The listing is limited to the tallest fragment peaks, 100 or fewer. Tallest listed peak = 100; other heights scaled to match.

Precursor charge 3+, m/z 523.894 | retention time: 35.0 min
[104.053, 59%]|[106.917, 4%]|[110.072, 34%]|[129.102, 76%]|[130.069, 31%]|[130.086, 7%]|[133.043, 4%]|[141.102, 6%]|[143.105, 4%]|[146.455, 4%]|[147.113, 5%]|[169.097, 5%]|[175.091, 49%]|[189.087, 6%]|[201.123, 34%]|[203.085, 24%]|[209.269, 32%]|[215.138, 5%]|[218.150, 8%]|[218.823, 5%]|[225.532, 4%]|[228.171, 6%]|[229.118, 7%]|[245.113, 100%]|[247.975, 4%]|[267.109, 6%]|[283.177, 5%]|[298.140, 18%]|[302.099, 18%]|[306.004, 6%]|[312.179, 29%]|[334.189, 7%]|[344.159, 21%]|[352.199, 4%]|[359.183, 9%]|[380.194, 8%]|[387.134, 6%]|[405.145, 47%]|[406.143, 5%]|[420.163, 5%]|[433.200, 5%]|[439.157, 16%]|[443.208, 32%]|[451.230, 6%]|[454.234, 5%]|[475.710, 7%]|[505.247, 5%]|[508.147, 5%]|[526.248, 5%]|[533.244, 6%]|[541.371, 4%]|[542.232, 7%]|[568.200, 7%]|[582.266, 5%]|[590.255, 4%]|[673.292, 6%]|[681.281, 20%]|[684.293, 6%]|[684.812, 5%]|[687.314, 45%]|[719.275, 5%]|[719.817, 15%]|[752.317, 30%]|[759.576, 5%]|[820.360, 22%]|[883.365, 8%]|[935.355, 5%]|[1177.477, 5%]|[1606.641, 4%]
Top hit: MAIEHADDPGKC(+57.02)PE (prob. 99%)
Modifications: carbamidomethylation on C12
Molecular formula: C64H100N18O24S2
Calculated mass: 1568.6599 Da
Bond coverage: 8 of 13
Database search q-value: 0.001
Neutral mass: 1568.660 Da
Peptide ends: one end was not made by the enzyme
Residues the ladder does not order: I3-H5, A6-D8, P13-E14
Matched peaks:
| m/z | ion |
|---|---|
| 245.113 | y2 |
| 104.053 | imm M |
| 175.091 | a2 |
| 405.145 | y3 |
| 687.314 | y6 |
| 110.072 | imm H |
| 443.208 | internal PGKC(+57.02) |
| 203.085 | b2 |
| 344.159 | y6²⁺ |
| 302.099 | internal ADD |
| 439.157 | internal HADD |
| 719.817 | y13²⁺ |
| 380.194 | internal IEH |
| 883.365 | b8 |
| 533.244 | y4 |
| 684.293 | y12²⁺ |
| 267.109 | internal EH |
| 387.134 | y3-H2O |
| 451.230 | internal AIEH |
| 283.177 | internal PGK |
| 582.266 | b5 |
| 590.255 | y5 |
| 133.043 | imm C(cam) |

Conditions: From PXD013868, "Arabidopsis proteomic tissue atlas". The biological source of the sample is Arabidopsis thaliana. Digestion enzyme: trypsin. The fragmentation method was HCD, and the measurements were made on Q Exactive HF.